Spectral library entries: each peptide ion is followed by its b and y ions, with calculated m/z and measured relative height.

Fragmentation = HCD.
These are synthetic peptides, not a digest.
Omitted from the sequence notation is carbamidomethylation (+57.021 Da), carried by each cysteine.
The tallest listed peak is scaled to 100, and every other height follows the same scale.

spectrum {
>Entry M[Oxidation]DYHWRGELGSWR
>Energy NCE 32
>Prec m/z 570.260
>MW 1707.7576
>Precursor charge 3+
# Peak m/z,RelativeIntensity,label
642.323,100,y10++
573.794,94,y9++
723.855,53,y11++
781.368,31,y12++
480.754,20,y8++
505.252,19,y4
175.119,17,y1
263.070,15,b2
618.336,13,y5
804.400,11,y7
426.133,9,b3
563.192,4,b4
448.230,4,y3
546.222,3,b8++
453.190,3,b6++
747.378,2,y6
}

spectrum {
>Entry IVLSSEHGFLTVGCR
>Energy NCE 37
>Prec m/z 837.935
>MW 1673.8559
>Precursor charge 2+
# Peak m/z,RelativeIntensity,label
909.461,100,y8
213.160,62,b2
1046.520,46,y9
1349.627,30,y12
705.371,26,y6
852.440,26,y7
592.287,25,y5
523.764,23,y9++
1462.711,20,y13
392.171,19,y3
1262.595,18,y11
491.239,15,y4
175.119,12,y1
1175.563,10,y10
675.317,9,y12++
326.244,8,b3
731.859,7,y13++
335.150,4,y2
823.431,4,b8
455.234,4,y8++
766.409,3,b7
970.499,3,b9
631.801,2,y11++
413.276,2,b4
781.393,2,y14++
}

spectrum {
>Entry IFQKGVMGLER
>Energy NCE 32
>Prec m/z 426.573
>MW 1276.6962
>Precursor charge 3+
# Peak m/z,RelativeIntensity,label
761.397,100,y7
474.267,92,y4
605.308,67,y5
175.119,51,y1
487.778,45,b9++
889.492,45,y8
445.250,37,y8++
704.376,16,y6
582.813,16,y10++
304.162,12,y2
417.246,10,y3
261.160,8,b2
673.403,6,b6
974.549,4,b9
509.279,3,y9++
517.313,2,b4
389.218,2,b3
209.126,2,y3++
303.157,2,y5++
1017.551,1,y9
861.465,1,b8
}

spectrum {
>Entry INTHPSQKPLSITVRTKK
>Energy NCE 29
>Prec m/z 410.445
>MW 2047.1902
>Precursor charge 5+
# Peak m/z,RelativeIntensity,label
571.866,100,y10++
528.326,94,y14+++
147.113,94,y1
466.798,73,y8++
381.580,65,y10+++
932.589,22,y8
211.147,22,y5+++
574.012,19,y15+++
732.473,18,y6
495.975,14,y13+++
743.459,10,y13++
791.986,10,y14++
635.914,8,y11++
366.740,8,y6++
228.134,7,b2
349.229,7,y9+++
423.282,7,y7++
275.208,6,y2
1142.726,5,y10
845.557,5,y7
631.425,5,y5
602.328,5,b11++
1045.673,4,y9
233.624,3,b4++
424.278,3,y11+++
532.357,2,y4
473.265,2,b13+++
607.695,2,y16+++
778.384,2,b7
453.743,2,b8++
126.090,1,y3+++
}

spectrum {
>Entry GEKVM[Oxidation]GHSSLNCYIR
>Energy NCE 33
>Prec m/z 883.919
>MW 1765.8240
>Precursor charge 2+
# Peak m/z,RelativeIntensity,label
1012.488,100,y8
1206.568,88,y10
414.235,56,b4
925.456,45,y7
1149.547,42,y9
175.119,33,y1
1353.604,27,y11
315.166,19,b3
677.306,16,y11++
}

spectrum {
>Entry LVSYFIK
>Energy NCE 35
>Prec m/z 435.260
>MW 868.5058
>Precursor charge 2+
# Peak m/z,RelativeIntensity,label
657.361,100,y5
260.197,63,y2
147.113,46,y1
407.265,44,y3
756.429,32,y6
213.160,26,b2
570.329,13,y4
300.192,2,b3
610.324,1,b5
}

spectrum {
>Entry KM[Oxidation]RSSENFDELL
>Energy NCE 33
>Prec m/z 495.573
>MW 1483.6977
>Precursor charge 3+
# Peak m/z,RelativeIntensity,label
132.102,100,y1
556.245,63,b9++
620.767,42,b10++
498.732,13,b8++
425.198,13,b7++
245.186,11,y2
677.309,6,b11++
849.388,3,b7
735.345,3,b6
368.176,2,b6++
1111.484,2,b9
1240.526,2,b10
519.271,1,b4
996.457,1,b8
432.239,1,b3
606.303,1,b5
678.809,1,y11++
}

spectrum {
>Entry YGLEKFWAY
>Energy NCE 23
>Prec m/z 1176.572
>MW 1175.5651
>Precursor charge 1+
# Peak m/z,RelativeIntensity,label
995.499,100,b8
924.461,79,b7
738.382,57,b6
591.314,22,b5
463.219,14,b4
714.361,11,y5
843.404,5,y6
1013.509,2,y8
956.488,2,y7
334.176,2,b3
}